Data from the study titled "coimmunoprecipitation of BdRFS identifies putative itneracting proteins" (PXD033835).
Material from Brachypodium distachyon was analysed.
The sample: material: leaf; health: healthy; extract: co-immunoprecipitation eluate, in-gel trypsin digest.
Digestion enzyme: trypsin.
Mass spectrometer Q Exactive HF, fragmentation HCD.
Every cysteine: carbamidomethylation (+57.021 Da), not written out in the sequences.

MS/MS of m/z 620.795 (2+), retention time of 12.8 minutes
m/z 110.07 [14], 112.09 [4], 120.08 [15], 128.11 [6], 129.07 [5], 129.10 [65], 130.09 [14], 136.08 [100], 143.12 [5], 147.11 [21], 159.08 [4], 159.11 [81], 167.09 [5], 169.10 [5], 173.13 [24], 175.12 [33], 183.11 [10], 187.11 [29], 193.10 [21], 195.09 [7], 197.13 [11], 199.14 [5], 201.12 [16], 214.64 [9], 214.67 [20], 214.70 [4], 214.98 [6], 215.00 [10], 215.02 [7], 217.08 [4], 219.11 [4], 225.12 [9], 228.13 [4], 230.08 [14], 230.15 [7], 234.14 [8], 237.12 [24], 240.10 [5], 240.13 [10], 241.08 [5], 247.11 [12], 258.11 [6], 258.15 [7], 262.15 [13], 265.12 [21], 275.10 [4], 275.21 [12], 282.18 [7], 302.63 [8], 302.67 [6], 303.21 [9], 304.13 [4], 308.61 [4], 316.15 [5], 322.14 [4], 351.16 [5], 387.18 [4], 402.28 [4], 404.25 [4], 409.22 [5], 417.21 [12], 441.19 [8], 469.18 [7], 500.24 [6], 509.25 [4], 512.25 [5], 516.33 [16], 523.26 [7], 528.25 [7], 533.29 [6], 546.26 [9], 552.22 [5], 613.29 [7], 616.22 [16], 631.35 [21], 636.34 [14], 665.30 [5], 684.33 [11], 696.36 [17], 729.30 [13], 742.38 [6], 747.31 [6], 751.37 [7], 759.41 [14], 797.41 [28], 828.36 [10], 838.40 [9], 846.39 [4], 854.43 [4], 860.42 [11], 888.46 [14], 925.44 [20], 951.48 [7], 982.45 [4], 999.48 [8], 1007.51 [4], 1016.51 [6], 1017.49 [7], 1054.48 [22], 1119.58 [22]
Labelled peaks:
175.12	y1 +R
262.15	y2 +S
409.22	y3 +F
523.26	y4 +N
636.34	y5 +L
751.37	y6 +D
838.40	y7 +S
925.44	y8 +S
1054.48	y9 +E
187.11	b2 +SV
316.15	b3 +E
169.10	b2-H2O
159.11	a2
112.09	imm. R-NH3
120.08	imm. F
Peptide: SVESSDLNFSR
Estimated probability: 0.99
Modifications: none
Elemental formula: C51H81N15O21
Protein match: W2 domain-containing protein (LOC100829539, I1ILV8)
Residues: 51-61
Precursor neutral mass: 1239.575 Da
Order not fixed by the main ion series: S1-V2